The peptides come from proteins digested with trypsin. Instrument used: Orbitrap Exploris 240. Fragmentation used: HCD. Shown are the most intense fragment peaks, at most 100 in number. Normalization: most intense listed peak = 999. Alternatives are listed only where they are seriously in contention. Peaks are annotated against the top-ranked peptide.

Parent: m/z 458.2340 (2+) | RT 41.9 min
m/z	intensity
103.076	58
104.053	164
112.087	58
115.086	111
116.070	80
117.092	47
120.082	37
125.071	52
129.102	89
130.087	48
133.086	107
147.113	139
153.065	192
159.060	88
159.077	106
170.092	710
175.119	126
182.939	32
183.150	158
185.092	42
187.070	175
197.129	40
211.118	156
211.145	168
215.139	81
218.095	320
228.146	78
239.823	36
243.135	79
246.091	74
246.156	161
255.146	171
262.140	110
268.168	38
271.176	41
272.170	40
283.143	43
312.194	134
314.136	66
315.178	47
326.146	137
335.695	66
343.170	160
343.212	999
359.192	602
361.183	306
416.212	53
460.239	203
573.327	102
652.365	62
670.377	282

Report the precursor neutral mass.
With 1.00728 as the proton mass, (m/z − 1.00728) × 2 = 914.453 Da.

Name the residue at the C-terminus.
Lysine [K].

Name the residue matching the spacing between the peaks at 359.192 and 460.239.
It works out to 101.047, which fits threonine (T) (residue mass 101.048).

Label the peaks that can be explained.
359.192 is y3 | 218.095 is a2 | 670.377 is y6 | 460.239 is y4 | 104.053 is imm. M | 147.113 is y1 | 312.194 is int(PLT) | 262.140 is y2 | 573.327 is y5 | 129.102 is y1-H2O | 246.091 is b2 | 314.136 is int(TPD) | 335.695 is y6++ | 652.365 is y6-H2O | 130.087 is y1-NH3

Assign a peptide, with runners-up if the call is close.
NMPLTPDK, 99%

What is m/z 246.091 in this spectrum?
Peak at m/z 246.091, assigned b2: the first 2 residues (NM), charge 1+.